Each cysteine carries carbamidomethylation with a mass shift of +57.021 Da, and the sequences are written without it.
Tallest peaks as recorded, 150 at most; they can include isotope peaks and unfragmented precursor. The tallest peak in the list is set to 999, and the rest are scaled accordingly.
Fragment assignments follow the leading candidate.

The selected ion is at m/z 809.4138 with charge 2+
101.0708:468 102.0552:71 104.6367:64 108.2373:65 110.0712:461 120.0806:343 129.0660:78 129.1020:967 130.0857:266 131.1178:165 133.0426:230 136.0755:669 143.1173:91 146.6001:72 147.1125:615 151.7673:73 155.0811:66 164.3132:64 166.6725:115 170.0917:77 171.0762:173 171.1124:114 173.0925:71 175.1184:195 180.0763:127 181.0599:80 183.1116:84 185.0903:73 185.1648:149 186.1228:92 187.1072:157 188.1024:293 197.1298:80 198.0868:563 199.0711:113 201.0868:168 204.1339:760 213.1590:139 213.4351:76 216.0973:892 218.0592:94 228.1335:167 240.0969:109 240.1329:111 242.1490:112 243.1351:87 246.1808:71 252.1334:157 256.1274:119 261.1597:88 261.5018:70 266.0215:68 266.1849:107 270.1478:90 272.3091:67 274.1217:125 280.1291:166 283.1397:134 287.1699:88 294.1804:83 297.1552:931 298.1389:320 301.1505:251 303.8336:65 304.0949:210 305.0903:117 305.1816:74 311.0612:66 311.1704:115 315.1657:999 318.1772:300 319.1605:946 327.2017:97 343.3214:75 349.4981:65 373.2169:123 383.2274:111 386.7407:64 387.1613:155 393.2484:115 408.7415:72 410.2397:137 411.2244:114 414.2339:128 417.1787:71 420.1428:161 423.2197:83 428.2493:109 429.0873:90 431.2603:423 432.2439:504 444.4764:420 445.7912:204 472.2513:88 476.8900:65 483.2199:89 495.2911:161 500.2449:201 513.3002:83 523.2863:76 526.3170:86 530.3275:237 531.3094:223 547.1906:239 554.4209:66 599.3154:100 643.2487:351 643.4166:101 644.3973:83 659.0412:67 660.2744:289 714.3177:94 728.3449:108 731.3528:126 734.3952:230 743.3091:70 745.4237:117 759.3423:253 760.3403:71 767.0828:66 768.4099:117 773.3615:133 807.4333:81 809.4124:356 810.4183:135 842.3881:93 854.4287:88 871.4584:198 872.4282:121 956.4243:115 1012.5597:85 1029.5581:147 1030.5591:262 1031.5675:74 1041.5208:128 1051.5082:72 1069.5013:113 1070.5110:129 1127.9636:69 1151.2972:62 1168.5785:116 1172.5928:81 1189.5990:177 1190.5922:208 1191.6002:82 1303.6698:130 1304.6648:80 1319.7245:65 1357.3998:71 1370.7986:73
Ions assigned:
- y(1), 147.1125
- y(2), 204.1339
- y(3), 319.1605
- y(4), 432.2439
- y(5), 531.3094
- y(6), 644.3973
- y(10), 1030.5591
- y(12), 1303.6698
- b(2), 216.0973
- b(3), 315.1657
- b(4), 428.2493
- y(1)-H2O, 129.1020
- y(1)-NH3, 130.0857
- y(2)-H2O, 186.1228
- y(2)-NH3, 187.1072
- y(3)-H2O, 301.1505
- y(4)-H2O, 414.2339
- b(2)-H2O, 198.0868
- b(2)-NH3, 199.0711
- b(3)-H2O, 297.1552
- b(3)-NH3, 298.1389
- b(4)-H2O, 410.2397
- b(4)-NH3, 411.2244
- b(7)-H2O, 714.3177
- b(8)-H2O, 842.3881
- b(9)-H2O, 956.4243
- b(10)-H2O, 1069.5013
- b(11)-H2O, 1168.5785
- a(1), 101.0708
- a(2), 188.1024
- a(3), 287.1699
- parent^2, 809.4124
- int(VL-CO), 185.1648
- int(VL), 213.1590
- int(CG), 218.0592
- int(NI), 228.1335
- int(LC), 274.1217
- int(CGS), 305.0903
- int(NIV), 327.2017
- int(GSQN), 387.1613
- immonium C(cam), 133.0426
- y(10) M+1, 1031.5675
- b(10)-H2O M+1, 1070.5110
- y(12) M+1, 1304.6648
Match: QSVLCGSQNIVLN[Deamidated]GK
ID confidence: secure
Modifications: deamidation on N13; Bond coverage: 10 of 14; From protein: Dynactin subunit 5 (DCTN5, Q9BTE1); Location: 25-39; Measured neutral mass: 1616.813 Da; Order taken from the database: Q1-S2, G6-N9

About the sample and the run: The sample comes from Homo sapiens. Sample conditions: clinical group: histologically normal; time: fetal; material: brain; extract: SDS-PAGE gel protein fractionation; method: gel fractionation, LTQ Orbitrap Velos; fraction: 25. Digestion was done with trypsin. Precursors were fragmented using HCD.